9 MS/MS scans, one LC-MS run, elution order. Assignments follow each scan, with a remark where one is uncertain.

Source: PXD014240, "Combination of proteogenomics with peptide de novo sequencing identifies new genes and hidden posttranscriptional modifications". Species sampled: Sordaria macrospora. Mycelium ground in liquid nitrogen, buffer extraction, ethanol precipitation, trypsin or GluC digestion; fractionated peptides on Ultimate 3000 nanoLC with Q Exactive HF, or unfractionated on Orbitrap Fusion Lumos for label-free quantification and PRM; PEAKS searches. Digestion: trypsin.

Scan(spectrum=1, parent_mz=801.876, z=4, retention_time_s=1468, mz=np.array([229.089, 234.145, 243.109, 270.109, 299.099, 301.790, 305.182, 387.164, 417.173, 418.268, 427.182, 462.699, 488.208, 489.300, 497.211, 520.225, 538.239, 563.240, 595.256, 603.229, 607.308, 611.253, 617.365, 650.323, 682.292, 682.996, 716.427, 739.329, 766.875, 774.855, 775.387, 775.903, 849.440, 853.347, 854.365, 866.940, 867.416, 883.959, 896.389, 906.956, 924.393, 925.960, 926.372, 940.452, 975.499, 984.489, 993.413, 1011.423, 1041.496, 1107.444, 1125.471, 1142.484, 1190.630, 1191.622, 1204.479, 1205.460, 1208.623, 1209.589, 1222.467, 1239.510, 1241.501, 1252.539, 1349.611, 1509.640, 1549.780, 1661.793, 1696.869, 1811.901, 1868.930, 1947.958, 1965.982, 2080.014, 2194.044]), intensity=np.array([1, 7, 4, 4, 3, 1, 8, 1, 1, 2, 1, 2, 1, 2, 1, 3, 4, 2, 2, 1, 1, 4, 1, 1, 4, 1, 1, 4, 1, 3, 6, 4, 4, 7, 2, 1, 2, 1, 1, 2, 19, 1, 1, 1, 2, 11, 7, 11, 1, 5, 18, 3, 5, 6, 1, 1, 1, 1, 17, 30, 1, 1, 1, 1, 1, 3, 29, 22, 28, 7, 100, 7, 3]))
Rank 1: GGQASHGSGNASNNPGNFAN(+0.98)RPHEEVQAIASK
Posterior probability: 0.50
Runners-up: GGQASHGSGNASNNPGNFANR(+0.98)PHEEVQAIASK [0.45]
The fragments leave the site open.
Ion assignments (best match): {"y2": 234.145, "b3": 243.109, "y3": 305.182, "int(NASN)": 387.164, "y4": 418.268, "b10++": 427.182, "b11++": 462.699, "y5": 489.300, "b12-H2O++": 497.211, "b6-H2O": 520.225, "b6": 538.239, "b13++": 563.240, "b7": 595.256, "b14-H2O++": 611.253, "y6": 617.365, "b8": 682.292, "y7": 716.427, "y14++": 775.903, "y15++": 849.440, "b10": 853.347, "b19-H2O++": 854.365, "b11": 924.393, "y17-H2O++": 925.960, "b12-H2O": 993.413, "b12": 1011.423, "b13-H2O": 1107.444, "b13": 1125.471, "y11-H2O": 1190.630, "y11-NH3": 1191.622, "y11": 1208.623, "b14-NH3": 1222.467, "b14": 1239.510, "b27-H2O++": 1349.611, "y16": 1811.901, "y17": 1868.930, "y18-H2O": 1947.958, "y18": 1965.982, "y19": 2080.014, "y20": 2194.044}

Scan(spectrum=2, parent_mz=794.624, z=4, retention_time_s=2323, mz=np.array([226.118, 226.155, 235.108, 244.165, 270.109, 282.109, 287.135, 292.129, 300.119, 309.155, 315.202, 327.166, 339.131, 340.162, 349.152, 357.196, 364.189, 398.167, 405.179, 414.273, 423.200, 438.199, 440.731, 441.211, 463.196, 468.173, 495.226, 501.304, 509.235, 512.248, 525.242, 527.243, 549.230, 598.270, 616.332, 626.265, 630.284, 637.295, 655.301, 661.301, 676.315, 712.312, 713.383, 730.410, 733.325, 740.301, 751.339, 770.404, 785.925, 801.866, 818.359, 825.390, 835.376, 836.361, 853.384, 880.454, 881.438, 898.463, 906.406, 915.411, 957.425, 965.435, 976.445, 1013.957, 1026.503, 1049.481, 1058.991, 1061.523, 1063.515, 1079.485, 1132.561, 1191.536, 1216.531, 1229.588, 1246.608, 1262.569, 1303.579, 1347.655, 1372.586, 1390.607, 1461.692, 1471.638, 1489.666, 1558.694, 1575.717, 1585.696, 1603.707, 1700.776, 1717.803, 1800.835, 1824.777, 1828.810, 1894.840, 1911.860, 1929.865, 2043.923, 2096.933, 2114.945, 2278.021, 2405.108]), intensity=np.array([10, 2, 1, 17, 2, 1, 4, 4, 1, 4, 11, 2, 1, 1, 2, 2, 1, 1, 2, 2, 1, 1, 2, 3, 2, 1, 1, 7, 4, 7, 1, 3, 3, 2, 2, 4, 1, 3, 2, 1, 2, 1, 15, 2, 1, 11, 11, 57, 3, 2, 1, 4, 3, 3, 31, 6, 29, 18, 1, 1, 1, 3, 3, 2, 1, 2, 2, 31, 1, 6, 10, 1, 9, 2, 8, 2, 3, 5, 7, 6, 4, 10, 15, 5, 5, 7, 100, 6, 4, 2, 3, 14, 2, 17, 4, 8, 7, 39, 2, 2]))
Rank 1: IDN(-17.03)HYNIPEHSSVNPQTNAYQGPDSVAPK
Posterior probability: 0.65
Ion assignments: {"int(PQ)": 226.118, "y2-H2O": 226.155, "int(AY)": 235.108, "y2": 244.165, "int(GPD)": 270.109, "int(PDS-H2O)": 282.109, "int(TNA)": 287.135, "int(YQ)": 292.129, "int(PDS)": 300.119, "int(PQT-H2O)": 309.155, "y3": 315.202, "int(PQT)": 327.166, "int(NPQ)": 340.162, "int(NAY)": 349.152, "y7++": 357.196, "int(QGPD)": 398.167, "y4": 414.273, "y9-H2O++": 440.731, "int(NPQT)": 441.211, "b4": 463.196, "y5": 501.304, "int(PQTNA)": 512.248, "y6": 616.332, "b5": 626.265, "int(PEHSSV)": 637.295, "y7": 713.383, "b6": 740.301, "y8": 770.404, "a7": 825.390, "b7-H2O": 835.376, "b7-NH3": 836.361, "b7": 853.384, "y9-H2O": 880.454, "y9-NH3": 881.438, "y9": 898.463, "b16-NH3++": 906.406, "b17++": 965.435, "b18-NH3++": 1013.957, "b19-NH3++": 1049.481, "y10": 1061.523, "b9": 1079.485, "y11": 1132.561, "b10": 1216.531, "y12-NH3": 1229.588, "y12": 1246.608, "b11": 1303.579, "y13": 1347.655, "b12-H2O": 1372.586, "b12": 1390.607, "b13-H2O": 1471.638, "b13": 1489.666, "a14": 1575.717, "b14-H2O": 1585.696, "b14": 1603.707, "b15": 1700.776, "a16": 1800.835, "b16": 1828.810, "b17-H2O": 1911.860, "b17": 1929.865, "b18": 2043.923, "b19-H2O": 2096.933, "b19": 2114.945, "b20": 2278.021}

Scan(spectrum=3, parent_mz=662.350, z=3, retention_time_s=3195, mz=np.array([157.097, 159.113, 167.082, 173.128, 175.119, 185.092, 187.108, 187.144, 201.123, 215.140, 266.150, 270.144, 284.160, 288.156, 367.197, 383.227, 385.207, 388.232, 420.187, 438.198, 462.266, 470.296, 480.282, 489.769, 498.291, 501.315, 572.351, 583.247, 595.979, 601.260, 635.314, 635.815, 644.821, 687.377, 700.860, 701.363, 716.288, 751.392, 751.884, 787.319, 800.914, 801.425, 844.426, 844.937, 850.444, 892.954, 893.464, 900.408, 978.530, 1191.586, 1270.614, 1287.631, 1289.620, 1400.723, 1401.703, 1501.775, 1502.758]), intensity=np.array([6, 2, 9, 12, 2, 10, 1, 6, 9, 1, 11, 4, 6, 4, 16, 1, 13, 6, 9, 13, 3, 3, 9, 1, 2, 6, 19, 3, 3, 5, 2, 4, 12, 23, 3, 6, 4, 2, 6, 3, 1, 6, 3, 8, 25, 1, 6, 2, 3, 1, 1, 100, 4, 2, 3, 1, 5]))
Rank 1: VTPSVTIPDD(-18.01)KYDALVNR
Posterior probability: 0.45
Runners-up: VTPSVTIPD(-18.01)DKYDALVNR [0.45]
The fragments leave the site open.
Ion assignments (best match): {"int(PS-CO)": 157.097, "int(SV-CO)": 159.113, "int(PS-H2O)": 167.082, "a2": 173.128, "y1": 175.119, "int(PS)": 185.092, "int(SV)": 187.108, "int(TI-CO)": 187.144, "b2": 201.123, "int(TI)": 215.140, "int(PSV-H2O)": 266.150, "int(SVT-H2O)": 270.144, "int(PSV)": 284.160, "int(SVT)": 288.156, "b4-H2O": 367.197, "b4": 385.207, "y3": 388.232, "int(PDD(-18.01)K)": 438.198, "y8++": 489.769, "int(PSVTI)": 498.291, "y4": 501.315, "y5": 572.351, "int(PDD(-18.01)KY)": 601.260, "y11-H2O++": 635.314, "y11-NH3++": 635.815, "y6": 687.377, "y12++": 700.860, "int(PDD(-18.01)KYD)": 716.288, "y13++": 751.392, "y14++": 800.914, "y15++": 844.426, "y7": 850.444, "y16++": 892.954, "y8": 978.530, "y11-NH3": 1270.614, "y11": 1287.631, "y12": 1400.723, "y13": 1501.775}

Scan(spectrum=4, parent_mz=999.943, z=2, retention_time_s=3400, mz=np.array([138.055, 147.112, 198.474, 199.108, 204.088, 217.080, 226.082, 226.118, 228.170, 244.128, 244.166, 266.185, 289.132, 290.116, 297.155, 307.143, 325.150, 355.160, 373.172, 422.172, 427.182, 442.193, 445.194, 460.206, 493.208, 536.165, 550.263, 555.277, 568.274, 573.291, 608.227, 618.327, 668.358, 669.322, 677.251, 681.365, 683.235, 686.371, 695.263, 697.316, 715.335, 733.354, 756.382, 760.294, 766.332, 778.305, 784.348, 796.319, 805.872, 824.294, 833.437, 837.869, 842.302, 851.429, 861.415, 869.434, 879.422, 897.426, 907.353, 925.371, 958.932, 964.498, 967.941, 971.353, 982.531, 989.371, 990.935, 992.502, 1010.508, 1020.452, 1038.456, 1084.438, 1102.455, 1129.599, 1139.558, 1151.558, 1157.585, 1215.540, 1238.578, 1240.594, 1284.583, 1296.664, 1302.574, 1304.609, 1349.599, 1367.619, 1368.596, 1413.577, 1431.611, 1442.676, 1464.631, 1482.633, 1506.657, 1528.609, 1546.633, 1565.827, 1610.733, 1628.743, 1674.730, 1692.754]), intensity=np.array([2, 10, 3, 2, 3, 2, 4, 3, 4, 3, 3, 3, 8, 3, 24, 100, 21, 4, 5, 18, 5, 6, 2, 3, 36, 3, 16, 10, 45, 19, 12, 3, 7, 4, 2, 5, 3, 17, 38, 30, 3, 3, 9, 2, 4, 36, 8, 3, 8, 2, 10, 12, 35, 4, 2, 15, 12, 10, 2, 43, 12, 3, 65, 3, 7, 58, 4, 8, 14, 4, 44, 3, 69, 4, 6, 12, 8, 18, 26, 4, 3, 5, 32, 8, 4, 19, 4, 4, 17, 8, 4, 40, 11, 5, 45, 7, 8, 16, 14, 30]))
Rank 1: AN(-17.03)GVKDESILFM(+15.99)SDADC(+57.02)K
Posterior probability: 0.70
Ion assignments: {"y1": 147.112, "int(ES)": 217.080, "b3": 226.082, "int(VK)": 228.170, "int(KD)": 244.128, "y2-H2O": 289.132, "y2-NH3": 290.116, "a4": 297.155, "y2": 307.143, "b4": 325.150, "int(KDE-H2O)": 355.160, "int(KDE)": 373.172, "y3": 422.172, "int(DESI)": 445.194, "int(KDES)": 460.206, "y4": 493.208, "b6-H2O": 550.263, "b6": 568.274, "y5": 608.227, "a7": 669.322, "y6-H2O": 677.251, "y6": 695.263, "b7": 697.316, "b8-H2O": 766.332, "y7-CH4SO": 778.305, "b8": 784.348, "y14-CH4SO++": 805.872, "y7-H2O": 824.294, "y14++": 837.869, "y7": 842.302, "a9": 869.434, "b9-H2O": 879.422, "b9": 897.426, "y8-CH4SO": 925.371, "precursor-CH4SO++": 967.941, "y8-H2O": 971.353, "y8": 989.371, "precursor-H2O++": 990.935, "b10-H2O": 992.502, "b10": 1010.508, "y9-CH4SO": 1038.456, "y9-H2O": 1084.438, "y9": 1102.455, "b11": 1157.585, "y10": 1215.540, "y11-CH4SO": 1238.578, "y11": 1302.574, "b12": 1304.609, "y12-CH4SO": 1367.619, "y12": 1431.611, "b14-CH4SO": 1442.676, "y13-CH4SO": 1482.633, "y13": 1546.633, "y14-CH4SO": 1610.733, "b16-CH4SO": 1628.743, "y14": 1674.730, "b16": 1692.754}

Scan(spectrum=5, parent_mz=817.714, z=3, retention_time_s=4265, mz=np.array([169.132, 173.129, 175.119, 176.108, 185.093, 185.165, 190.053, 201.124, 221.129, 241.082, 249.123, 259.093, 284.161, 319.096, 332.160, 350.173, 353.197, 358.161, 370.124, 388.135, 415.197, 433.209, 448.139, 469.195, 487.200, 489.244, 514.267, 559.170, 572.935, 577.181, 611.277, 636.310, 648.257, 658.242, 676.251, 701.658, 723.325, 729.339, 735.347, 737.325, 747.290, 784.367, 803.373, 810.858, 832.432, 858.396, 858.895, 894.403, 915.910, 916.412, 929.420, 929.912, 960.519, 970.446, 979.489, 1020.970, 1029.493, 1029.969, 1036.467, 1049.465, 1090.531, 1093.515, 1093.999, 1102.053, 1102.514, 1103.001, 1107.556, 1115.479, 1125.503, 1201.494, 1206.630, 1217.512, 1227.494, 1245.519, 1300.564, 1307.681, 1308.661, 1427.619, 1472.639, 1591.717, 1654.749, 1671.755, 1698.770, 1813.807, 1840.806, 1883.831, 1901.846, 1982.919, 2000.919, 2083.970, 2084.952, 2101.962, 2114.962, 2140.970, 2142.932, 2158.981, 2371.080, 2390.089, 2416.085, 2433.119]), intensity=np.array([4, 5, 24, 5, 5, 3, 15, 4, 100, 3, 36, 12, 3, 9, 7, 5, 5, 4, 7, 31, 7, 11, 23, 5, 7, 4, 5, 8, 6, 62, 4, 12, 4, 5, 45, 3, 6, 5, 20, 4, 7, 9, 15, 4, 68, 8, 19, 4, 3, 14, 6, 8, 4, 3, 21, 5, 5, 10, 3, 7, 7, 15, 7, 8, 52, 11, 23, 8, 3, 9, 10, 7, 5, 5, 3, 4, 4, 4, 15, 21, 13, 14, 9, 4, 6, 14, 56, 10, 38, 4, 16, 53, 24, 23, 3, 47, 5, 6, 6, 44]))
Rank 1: TFTTVADNQQTVQFPVFQGER plus a calcium ion in place of two protons (+37.947 Da), site not determined
Posterior probability: 0.90
Ion assignments: {"int(TV-CO)": 173.129, "y1": 175.119, "int(TV)": 201.124, "a2": 221.129, "b2": 249.123, "b3-H2O": 332.160, "b3": 350.173, "b4-H2O": 433.209, "y4": 489.244, "y5": 636.310, "y7": 832.432, "y15++": 915.910, "y8": 979.489, "y9-NH3": 1090.531, "y9": 1107.556, "y10": 1206.630, "a11": 1217.512, "b11-H2O": 1227.494, "b11": 1245.519, "y11": 1307.681, "b13": 1472.639, "b15-H2O": 1698.770, "y15-NH3": 1813.807, "y16-H2O": 1883.831, "y16": 1901.846, "y17-H2O": 1982.919, "y17": 2000.919, "y18-H2O": 2083.970, "y18-NH3": 2084.952, "y18": 2101.962}

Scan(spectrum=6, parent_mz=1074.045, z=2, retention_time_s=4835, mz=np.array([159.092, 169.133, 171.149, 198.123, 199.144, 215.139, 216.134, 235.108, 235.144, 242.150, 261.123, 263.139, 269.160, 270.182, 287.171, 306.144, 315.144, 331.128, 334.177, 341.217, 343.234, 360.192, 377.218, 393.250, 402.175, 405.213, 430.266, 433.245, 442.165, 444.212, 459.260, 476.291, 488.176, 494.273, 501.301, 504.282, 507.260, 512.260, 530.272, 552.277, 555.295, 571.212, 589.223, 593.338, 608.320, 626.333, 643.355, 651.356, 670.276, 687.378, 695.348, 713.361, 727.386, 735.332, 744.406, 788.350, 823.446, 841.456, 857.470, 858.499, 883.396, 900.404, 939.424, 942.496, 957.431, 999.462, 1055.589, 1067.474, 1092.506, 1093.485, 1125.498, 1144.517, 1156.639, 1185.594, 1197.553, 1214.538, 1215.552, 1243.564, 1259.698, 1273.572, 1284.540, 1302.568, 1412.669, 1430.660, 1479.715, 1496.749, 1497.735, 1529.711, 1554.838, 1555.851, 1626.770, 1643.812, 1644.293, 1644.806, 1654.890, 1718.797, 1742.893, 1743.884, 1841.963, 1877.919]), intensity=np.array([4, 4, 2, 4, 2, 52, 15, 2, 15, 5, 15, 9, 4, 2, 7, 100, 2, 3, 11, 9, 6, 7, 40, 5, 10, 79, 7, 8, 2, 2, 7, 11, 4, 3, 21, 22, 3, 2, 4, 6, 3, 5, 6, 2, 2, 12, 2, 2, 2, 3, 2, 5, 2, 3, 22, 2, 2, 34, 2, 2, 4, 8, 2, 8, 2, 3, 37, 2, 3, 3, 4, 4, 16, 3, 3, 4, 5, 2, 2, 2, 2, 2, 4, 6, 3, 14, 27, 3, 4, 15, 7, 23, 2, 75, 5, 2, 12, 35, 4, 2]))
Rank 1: AAYVVFN(-17.03)GGETPTLGWASKPV
Posterior probability: 0.70
Ion assignments: {"imm. W": 159.092, "int(VV-CO)": 171.149, "int(SK-H2O)": 198.123, "int(VV)": 199.144, "y2": 215.139, "int(SK)": 216.134, "int(AY)": 235.108, "int(YV-CO)": 235.144, "int(YV)": 263.139, "int(ASK-H2O)": 269.160, "int(ASK)": 287.171, "b3": 306.144, "int(GWA)": 315.144, "int(AYV)": 334.177, "y3": 343.234, "a4": 377.218, "int(GWAS)": 402.175, "b4": 405.213, "y4": 430.266, "int(AYVV)": 433.245, "a5": 476.291, "y5": 501.301, "b5": 504.282, "int(PTLGW)": 555.295, "int(PTLGWA)": 626.333, "y12++": 643.355, "b6": 651.356, "y6": 687.378, "y7-NH3": 727.386, "y7": 744.406, "b8-NH3": 788.350, "y10": 1055.589, "b11": 1092.506, "y11": 1156.639, "b13-NH3": 1273.572, "y15-NH3": 1479.715, "y15": 1496.749, "y16-NH3": 1626.770, "y16": 1643.812, "y17": 1742.893, "y18": 1841.963}

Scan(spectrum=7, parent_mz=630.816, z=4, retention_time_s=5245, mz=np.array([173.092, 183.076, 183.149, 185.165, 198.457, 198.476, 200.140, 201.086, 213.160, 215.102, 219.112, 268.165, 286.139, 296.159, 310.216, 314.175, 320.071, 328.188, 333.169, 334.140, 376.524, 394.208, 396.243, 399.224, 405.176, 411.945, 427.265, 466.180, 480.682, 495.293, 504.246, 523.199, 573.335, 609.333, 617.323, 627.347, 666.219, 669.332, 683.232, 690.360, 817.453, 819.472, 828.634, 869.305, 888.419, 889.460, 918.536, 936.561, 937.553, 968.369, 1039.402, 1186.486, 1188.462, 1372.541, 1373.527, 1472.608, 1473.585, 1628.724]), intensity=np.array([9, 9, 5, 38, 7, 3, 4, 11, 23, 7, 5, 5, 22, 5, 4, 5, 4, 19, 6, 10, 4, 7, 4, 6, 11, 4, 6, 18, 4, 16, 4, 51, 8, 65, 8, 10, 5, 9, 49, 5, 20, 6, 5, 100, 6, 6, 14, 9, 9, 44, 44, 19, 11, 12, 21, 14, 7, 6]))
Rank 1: EAIAKNPIVIVDAFAVWC(+57.02)GPC(+119.00)K
Posterior probability: 0.90
Molecular formula: C113H178N28O31S3; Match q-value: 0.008
Ion assignments: {"a2": 173.092, "b2-H2O": 183.076, "int(IV-CO)": 185.165, "int(AK)": 200.140, "b2": 201.086, "int(IV)": 213.160, "int(VD)": 215.102, "int(AF)": 219.112, "int(VDA)": 286.139, "b3-H2O": 296.159, "b3": 314.175, "int(PC(+119.00))": 320.071, "int(IVD)": 328.188, "int(DAF)": 334.140, "int(IVDA)": 399.224, "int(DAFA)": 405.176, "int(IAKN)": 427.265, "y3": 466.180, "b5-H2O": 495.293, "y4": 523.199, "b6-H2O": 609.333, "b6": 627.347, "y5": 683.232, "b8-H2O": 819.472, "y6": 869.305, "b9-H2O": 918.536, "b9": 936.561, "y7": 968.369, "y8": 1039.402, "y9": 1186.486, "y11": 1372.541}

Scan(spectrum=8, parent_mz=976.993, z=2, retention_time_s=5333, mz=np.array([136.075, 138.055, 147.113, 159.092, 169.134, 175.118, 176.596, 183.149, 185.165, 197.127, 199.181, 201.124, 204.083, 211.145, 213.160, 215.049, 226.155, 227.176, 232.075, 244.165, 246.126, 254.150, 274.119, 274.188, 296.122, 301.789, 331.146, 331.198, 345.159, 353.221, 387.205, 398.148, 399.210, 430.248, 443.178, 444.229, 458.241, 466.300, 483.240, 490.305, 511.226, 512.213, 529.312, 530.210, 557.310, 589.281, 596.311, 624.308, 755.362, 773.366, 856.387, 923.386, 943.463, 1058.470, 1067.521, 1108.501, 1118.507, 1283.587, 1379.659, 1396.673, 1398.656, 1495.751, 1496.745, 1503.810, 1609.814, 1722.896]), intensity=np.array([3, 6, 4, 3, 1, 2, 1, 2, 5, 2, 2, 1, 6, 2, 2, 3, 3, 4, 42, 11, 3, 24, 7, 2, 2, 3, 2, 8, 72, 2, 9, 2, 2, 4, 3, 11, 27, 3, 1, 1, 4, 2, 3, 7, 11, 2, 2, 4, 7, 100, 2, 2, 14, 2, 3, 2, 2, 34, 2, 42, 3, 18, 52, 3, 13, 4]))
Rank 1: AC(+57.02)LIVID(-18.01)GWGIPSEESPK
Posterior probability: 0.85
Molecular formula: C88H137N21O27S; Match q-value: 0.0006
Ion assignments: {"y1": 147.113, "imm. W": 159.092, "int(IP-CO)": 183.149, "int(IV-CO)": 185.165, "int(LI-CO)": 199.181, "int(IP)": 211.145, "int(IV)": 213.160, "y2-H2O": 226.155, "int(LI)": 227.176, "b2": 232.075, "y2": 244.165, "int(C(+57.02)L-CO)": 246.126, "int(C(+57.02)L)": 274.119, "y3": 331.198, "b3": 345.159, "int(C(+57.02)LI)": 387.205, "int(D(-18.01)GWG)": 398.148, "a4": 430.248, "int(PSEE)": 443.178, "b4": 458.241, "a5": 529.312, "int(PSEES)": 530.210, "b5": 557.310, "y5": 589.281, "y7-H2O": 755.362, "y7": 773.366, "y9": 943.463, "y12": 1283.587, "y13": 1396.673, "y14": 1495.751}

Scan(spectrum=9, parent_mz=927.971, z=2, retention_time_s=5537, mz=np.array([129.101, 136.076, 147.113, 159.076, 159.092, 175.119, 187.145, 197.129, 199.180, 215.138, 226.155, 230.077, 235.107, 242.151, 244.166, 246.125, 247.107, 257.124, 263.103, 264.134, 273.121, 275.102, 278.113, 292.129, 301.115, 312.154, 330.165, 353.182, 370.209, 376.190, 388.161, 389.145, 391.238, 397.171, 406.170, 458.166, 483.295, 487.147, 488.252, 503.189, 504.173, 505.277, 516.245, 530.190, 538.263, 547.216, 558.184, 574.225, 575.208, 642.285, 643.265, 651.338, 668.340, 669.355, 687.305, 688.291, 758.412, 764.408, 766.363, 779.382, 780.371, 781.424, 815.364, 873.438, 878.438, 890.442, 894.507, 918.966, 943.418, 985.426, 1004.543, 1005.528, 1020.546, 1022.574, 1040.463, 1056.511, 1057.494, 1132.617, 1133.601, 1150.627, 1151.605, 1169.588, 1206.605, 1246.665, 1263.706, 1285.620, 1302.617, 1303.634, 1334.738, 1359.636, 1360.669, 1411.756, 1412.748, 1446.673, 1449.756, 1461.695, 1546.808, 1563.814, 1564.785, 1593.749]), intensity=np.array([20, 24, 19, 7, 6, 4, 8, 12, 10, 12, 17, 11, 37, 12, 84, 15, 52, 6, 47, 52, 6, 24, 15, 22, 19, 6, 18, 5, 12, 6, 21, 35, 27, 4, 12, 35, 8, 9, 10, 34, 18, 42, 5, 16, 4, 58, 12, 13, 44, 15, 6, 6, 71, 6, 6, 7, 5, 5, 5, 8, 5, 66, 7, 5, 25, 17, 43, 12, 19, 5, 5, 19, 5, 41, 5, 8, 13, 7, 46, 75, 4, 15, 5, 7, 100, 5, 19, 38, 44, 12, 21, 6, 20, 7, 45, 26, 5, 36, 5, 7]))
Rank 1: QYNN(+0.98)AIQQLLYNFPK
Posterior probability: 0.99
Molecular formula: C86H127N21O25; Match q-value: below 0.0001
Ion assignments: {"y1-H2O": 129.101, "imm. Y": 136.076, "y1": 147.113, "y2-H2O": 226.155, "int(NN(+0.98))": 230.077, "int(IQ)": 242.151, "y2": 244.166, "int(QQ)": 257.124, "a2": 264.134, "b2-NH3": 275.102, "int(YN)": 278.113, "b2": 292.129, "int(NN(+0.98)A)": 301.115, "int(IQQ)": 370.209, "b3-H2O": 388.161, "b3-NH3": 389.145, "y3": 391.238, "b3": 406.170, "int(IQQL)": 483.295, "y4-NH3": 488.252, "b4-H2O": 503.189, "b4-NH3": 504.173, "y4": 505.277, "int(LYNF)": 538.263, "b5-H2O": 574.225, "b5-NH3": 575.208, "y5": 668.340, "b6-H2O": 687.305, "b6-NH3": 688.291, "y6": 781.424, "b7-H2O": 815.364, "y7": 894.507, "precursor-H2O++": 918.966, "b8-H2O": 943.418, "y8": 1022.574, "b9-H2O": 1056.511, "b9-NH3": 1057.494, "y9-NH3": 1133.601, "y9": 1150.627, "b10-H2O": 1169.588, "y10": 1263.706, "y11": 1334.738, "y13": 1563.814}